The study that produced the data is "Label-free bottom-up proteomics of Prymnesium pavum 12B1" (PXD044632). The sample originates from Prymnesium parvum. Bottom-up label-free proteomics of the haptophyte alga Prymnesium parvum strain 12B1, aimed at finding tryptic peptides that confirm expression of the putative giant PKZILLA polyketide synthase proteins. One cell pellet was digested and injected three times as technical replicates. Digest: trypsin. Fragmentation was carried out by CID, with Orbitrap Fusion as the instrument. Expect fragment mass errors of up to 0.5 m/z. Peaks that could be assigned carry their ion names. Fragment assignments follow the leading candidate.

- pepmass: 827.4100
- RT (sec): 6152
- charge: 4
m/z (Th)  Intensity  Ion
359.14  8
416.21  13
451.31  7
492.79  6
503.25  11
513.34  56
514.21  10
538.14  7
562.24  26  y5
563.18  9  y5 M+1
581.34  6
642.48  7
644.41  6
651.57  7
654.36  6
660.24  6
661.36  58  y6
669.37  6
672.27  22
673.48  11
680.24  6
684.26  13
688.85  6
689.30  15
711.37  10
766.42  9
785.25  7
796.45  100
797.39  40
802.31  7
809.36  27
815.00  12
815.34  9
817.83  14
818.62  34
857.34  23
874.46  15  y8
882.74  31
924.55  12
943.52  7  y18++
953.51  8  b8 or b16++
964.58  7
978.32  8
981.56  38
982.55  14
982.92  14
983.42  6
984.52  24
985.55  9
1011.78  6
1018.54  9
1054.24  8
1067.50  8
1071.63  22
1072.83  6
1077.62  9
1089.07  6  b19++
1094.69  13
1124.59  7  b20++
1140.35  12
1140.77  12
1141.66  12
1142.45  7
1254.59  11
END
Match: LNEQQVQLLQQVMSEHDVGAGQNVVTQGEK (good, 90%)
Elemental formula: C138H228N42O50S
Monoisotopic mass: 3305.6310 Da
Precursor error: -6.1 ppm
Share of listed intensity explained: 14%
Backbone bonds with an ion: 6 of 29
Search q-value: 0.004
Taxon: Prymnesium parvum
Neutral mass: 3305.611 Da
Order not fixed by the main ion series: L1-V12, M13-G19, G21-Q22, N23-V24, T26-K30